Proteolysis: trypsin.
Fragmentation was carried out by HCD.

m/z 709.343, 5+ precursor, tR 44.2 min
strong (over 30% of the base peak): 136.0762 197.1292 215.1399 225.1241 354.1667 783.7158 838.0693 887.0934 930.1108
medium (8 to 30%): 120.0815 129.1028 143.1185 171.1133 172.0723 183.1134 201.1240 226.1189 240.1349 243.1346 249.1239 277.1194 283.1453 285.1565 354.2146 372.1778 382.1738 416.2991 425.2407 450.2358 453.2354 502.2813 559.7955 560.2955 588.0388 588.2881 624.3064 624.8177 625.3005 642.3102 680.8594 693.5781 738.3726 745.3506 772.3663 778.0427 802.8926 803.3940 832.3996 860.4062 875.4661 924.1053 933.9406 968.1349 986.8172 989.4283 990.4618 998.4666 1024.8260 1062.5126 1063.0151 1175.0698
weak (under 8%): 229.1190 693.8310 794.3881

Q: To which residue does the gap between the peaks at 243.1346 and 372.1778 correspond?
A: The two peaks differ by 129.0432; this matches glutamate (E), residue mass 129.0426.

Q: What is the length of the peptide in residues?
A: Number of residues: 29.

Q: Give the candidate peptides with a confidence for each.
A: ELEVNGIEFYPQKEFDEDLEDKTENDKIR - 99%

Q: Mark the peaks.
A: y3 +KIR = 416.2991, y7 = 875.4661, y8++ +K = 502.2813, y9++ +D = 559.7955, y11++ +LE = 680.8594, y12++ +D = 738.3726, y13++ +E = 802.8926, y14++ +D = 860.4062, y15++ +F = 933.9406, y16++ +E = 998.4666, y17++ +K = 1062.5126, y19++ +PQ = 1175.0698, y19+++ = 783.7158, y20+++ +Y = 838.0693, y21+++ +F = 887.0934, y22+++ +E = 930.1108, y24+++ +GI = 986.8172, y25+++ +N = 1024.8260, b2 +EL = 243.1346, b3 +E = 372.1778, b6 +VNG = 642.3102, y13-NH3++ = 794.3881, b2-H2O = 225.1241, b3-H2O = 354.1667, b4-H2O = 453.2354, a2 = 215.1399, internal GI-CO = 143.1185, internal GI = 171.1133, internal NG = 172.0723, internal EV-CO = 201.1240, internal PQ = 226.1189, internal EV = 229.1190, internal EF-CO = 249.1239, internal EF = 277.1194, internal NGI = 285.1565, internal PQK = 354.2146, internal PQKEFD = 745.3506, Imm-F = 120.0815, Imm-Y = 136.0762, y9++ iso1 = 560.2955, y13++ iso1 = 803.3940, y17++ iso1 = 1063.0151

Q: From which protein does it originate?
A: Neuronal-specific septin-3 (SEPTIN3, Q9UH03), residues 227 to 255.

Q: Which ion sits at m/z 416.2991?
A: m/z 416.2991: y3, the last 3 residues (KIR), charge 1+.